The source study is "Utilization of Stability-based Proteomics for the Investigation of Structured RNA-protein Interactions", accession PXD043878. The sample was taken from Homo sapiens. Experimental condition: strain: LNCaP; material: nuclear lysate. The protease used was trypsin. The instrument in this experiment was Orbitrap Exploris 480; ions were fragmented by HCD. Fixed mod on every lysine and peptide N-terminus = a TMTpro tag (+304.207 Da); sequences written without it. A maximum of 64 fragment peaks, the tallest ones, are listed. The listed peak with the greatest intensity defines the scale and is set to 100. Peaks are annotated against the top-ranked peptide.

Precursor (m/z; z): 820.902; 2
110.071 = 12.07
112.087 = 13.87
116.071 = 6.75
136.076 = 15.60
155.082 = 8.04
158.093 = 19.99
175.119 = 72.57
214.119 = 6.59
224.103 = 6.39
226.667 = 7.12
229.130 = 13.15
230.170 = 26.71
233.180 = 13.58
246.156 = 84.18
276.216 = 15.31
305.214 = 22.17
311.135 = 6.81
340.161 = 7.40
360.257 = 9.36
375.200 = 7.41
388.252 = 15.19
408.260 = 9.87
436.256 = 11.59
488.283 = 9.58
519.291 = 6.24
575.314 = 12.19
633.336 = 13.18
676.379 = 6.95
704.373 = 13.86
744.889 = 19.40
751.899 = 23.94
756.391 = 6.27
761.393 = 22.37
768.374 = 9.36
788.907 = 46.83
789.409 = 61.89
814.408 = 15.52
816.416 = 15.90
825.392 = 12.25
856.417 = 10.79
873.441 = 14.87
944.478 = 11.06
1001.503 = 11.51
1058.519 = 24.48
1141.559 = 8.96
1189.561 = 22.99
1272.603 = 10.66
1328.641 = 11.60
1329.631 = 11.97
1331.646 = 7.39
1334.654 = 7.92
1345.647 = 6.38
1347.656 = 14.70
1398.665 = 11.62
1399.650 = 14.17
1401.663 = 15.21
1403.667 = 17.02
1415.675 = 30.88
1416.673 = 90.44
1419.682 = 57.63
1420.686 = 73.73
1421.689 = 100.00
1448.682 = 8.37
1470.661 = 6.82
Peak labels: 175.119 is y1 +R | 246.156 is y2 +A | 375.200 is y3 +E | 488.283 is y4 +L | 575.314 is y5 +S | 816.416 is y8 +PGS | 873.441 is y9 +G | 944.478 is y10 +A | 1001.503 is y11 +G | 1058.519 is y12 +G | 1189.561 is y13 +M | 768.374 is b5 | 825.392 is b6 +G | 158.093 is y1-NH3 | 229.130 is y2-NH3 | 856.417 is y9-NH3 | 519.291 is b2-CH4SO | 633.336 is b4-CH4SO | 704.373 is b5-CH4SO | 761.393 is b6-CH4SO | 1448.682 is b13-H2O | 788.907 is p-CH4SO(2+) | 112.087 is immonium R-NH3 | 305.214 is whole tag | 789.409 is p-CH4SO(2+) 13C
Call: M(+15.99)MGGAGPGSSLEAR
Match confidence: 70%
Alternative assignments: MM(+15.99)GGAGPGSSLEAR - 30%
Same sequence; the site is what is uncertain.
Measured neutral mass: 1639.789 Da